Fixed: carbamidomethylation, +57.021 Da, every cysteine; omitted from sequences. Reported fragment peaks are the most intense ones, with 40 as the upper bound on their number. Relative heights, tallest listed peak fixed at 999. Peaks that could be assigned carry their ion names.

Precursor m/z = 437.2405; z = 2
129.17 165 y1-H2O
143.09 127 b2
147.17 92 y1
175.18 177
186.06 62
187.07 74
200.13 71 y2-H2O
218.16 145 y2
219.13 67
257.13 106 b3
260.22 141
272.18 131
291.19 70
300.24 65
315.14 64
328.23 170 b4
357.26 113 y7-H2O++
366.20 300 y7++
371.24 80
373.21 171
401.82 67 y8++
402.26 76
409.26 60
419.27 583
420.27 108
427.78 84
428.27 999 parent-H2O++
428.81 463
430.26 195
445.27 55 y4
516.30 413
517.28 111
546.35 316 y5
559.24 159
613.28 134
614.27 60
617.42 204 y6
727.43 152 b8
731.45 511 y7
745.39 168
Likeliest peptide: AANATQVAK, 99%
Calculated mass: 872.4716 Da; Error: -5.9 ppm; Matched intensity: 49%; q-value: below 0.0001; Protein: Small EDRK-rich factor-like N-terminal domain-containing protein (AB1Y20_018123, A0AB34JQ11); Protein's organism: Prymnesium parvum; Observed mass: 872.466 Da

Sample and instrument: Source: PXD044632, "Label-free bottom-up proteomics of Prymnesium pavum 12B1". The sample derives from Prymnesium parvum. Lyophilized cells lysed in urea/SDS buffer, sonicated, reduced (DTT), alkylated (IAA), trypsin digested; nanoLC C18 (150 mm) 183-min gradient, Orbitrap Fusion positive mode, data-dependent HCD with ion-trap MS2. Conditions of this sample: strain: 12B1; material: lyophilized cell pellet; extract: tryptic peptides (urea/SDS lysate). Enzyme used for proteolysis: trypsin. MS/MS on Orbitrap Fusion, fragmentation by CID. Fragment masses are of low resolution, good to about 0.5 m/z.